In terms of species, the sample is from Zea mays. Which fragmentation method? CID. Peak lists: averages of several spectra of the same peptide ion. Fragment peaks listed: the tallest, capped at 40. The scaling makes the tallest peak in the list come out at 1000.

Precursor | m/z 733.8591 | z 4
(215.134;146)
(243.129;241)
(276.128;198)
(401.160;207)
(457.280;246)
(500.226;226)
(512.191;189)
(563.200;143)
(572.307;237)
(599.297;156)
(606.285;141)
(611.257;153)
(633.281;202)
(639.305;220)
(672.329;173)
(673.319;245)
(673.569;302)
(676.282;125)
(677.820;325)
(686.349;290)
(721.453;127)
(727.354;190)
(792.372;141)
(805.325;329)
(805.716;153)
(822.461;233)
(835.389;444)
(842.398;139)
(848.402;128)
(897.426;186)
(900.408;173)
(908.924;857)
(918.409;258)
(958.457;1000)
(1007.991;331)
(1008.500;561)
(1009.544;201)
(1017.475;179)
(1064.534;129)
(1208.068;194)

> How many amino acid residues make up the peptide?
Peptide length = 26 residues.

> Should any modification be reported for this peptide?
No, nothing to report.

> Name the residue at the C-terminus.
Arginine, R.

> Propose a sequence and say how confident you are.
LEFQDGDLVVFSEVHGMTELNDGKPR
Confidence: near certain

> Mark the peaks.
  958.46 y(17)++
  908.92 y(16)++
  1008.50 y(18)++ isotope
  835.39 y(15)++
  1007.99 y(18)++
  805.33 b(7)+
  677.82 y(12)++
  673.57 y(24)++++ isotope
  686.35 y(6)+
  918.41 b(8)+
  457.28 y(4)+
  673.32 y(24)++++
  243.13 b(2)+
  572.31 y(5)+
  639.31 y(17)+++
  401.16 int. DGDL
  633.28 b(5)+
  276.13 int. FQ
  1208.07 y(22)++
  727.35 y(13)++
  897.43 y(24)+++
  1017.48 b(9)+
  672.33 y(18)+++
  805.72 y(22)+++
  215.13 a(2)+
  606.29 y(16)+++
  1064.53 y(19)++
  848.40 y(23)+++